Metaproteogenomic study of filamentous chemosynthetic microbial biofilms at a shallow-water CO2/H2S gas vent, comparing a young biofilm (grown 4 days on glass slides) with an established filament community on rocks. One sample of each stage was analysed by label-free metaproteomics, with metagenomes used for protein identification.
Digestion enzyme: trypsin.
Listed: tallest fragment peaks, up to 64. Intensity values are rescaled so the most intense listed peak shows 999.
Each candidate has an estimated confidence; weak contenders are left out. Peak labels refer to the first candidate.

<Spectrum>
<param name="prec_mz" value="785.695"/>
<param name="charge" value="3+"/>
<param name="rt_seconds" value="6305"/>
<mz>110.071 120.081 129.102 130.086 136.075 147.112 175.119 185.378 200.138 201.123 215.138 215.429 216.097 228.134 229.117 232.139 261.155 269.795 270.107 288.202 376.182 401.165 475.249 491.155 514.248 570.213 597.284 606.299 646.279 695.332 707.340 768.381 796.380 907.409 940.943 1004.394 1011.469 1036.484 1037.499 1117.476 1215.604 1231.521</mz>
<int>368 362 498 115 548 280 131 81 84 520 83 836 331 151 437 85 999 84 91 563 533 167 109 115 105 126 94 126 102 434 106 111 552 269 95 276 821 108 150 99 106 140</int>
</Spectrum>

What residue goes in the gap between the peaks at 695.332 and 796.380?
Observed 101.048, residue mass 101.048, matched to threonine (T).

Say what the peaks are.
- 147.112: y_1
- 261.155: y_2
- 376.182: y_3
- 475.249: y_4
- 695.332: y_6
- 796.380: y_7
- 1011.469: y_9
- 229.117: b_2
- 401.165: b_4
- 514.248: b_5
- 1004.394: b_9
- 1117.476: b_10
- 1231.521: b_11
- 129.102: y_1-H2O
- 130.086: y_1-NH3
- 907.409: y_8-NH3
- 597.284: b_6-H2O
- 201.123: a_2
- 200.138: internal LN-CO
- 215.138: internal IT
- 216.097: internal SQ
- 228.134: internal LN
- 491.155: internal TC[Carbamidomethyl]ND
- 136.075: imm. Y

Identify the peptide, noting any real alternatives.
VEGDITC[Carbamidomethyl]NDLNISQTGYVS[Formyl]NK [probable, 90%]

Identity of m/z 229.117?
The peak at m/z 229.117 is b_2: the first 2 residues (VE), charge 1+.

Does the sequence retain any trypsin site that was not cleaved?
Count: 0.

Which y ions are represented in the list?
y1, y2, y3, y4, y6, y7 and y9.